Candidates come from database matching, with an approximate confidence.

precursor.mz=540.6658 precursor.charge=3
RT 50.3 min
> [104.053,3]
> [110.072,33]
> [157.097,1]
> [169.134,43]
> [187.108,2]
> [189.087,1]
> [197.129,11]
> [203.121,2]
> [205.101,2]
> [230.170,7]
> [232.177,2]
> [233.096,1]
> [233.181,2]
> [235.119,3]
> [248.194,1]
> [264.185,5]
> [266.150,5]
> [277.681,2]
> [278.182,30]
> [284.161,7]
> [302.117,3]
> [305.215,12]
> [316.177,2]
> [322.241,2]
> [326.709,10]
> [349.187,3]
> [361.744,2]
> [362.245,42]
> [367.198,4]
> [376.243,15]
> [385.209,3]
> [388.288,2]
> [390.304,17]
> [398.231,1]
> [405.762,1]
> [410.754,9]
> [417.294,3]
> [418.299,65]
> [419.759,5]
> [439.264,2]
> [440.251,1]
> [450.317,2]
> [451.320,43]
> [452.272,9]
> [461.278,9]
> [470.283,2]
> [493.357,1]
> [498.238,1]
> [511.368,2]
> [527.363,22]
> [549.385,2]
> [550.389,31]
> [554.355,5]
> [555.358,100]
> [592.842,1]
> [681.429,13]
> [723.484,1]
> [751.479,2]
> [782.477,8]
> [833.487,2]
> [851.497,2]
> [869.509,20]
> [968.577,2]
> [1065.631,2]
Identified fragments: [(451.32, "y1"), (550.39, "y2"), (681.43, "y3"), (782.48, "y4"), (869.51, "y5"), (968.58, "y6"), (1065.63, "y7"), (418.30, "b1"), (555.36, "b2"), (278.18, "b2^2"), (326.71, "b3^2"), (751.48, "b4"), (376.24, "b4^2"), (419.76, "b5^2"), (470.28, "b6^2"), (851.50, "y5-18"), (592.84, "y8-18^2"), (410.75, "b5-18^2"), (461.28, "b6-18^2"), (390.30, "a1"), (527.36, "a2"), (723.48, "a4"), (169.13, "internal PV-28"), (187.11, "internal VS"), (189.09, "internal ST"), (197.13, "internal PV"), (205.10, "internal TM-28"), (233.10, "internal TM"), (235.12, "internal HP"), (266.15, "internal PVS-18"), (284.16, "internal PVS"), (385.21, "internal PVST"), (104.05, "Imm-M"), (110.07, "Imm-H"), (305.22, "cleaved tag")]
Candidate peptides:
1) (+304.21)-IHPVSTMVK(+304.21) (confidence 0.99)
Formula: C61[13C]14H128N14[15N]4O18S
Calculated mass: 1618.9726 Da
Precursor mass error: +1.8 ppm
Intensity explained: 82%
Cleavages seen: 8 of 8
Source protein: L-lactate dehydrogenase B chain (LDHB, P07195)
Species: Homo sapiens
Measured neutral mass: 1618.976 Da

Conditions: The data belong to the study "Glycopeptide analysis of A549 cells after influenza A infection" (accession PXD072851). Sample details: organism: Homo sapiens; influenza A virus; strain: A549; material: cells; fraction: F14. The sample was digested using trypsin. The spectra were recorded with HCD fragmentation.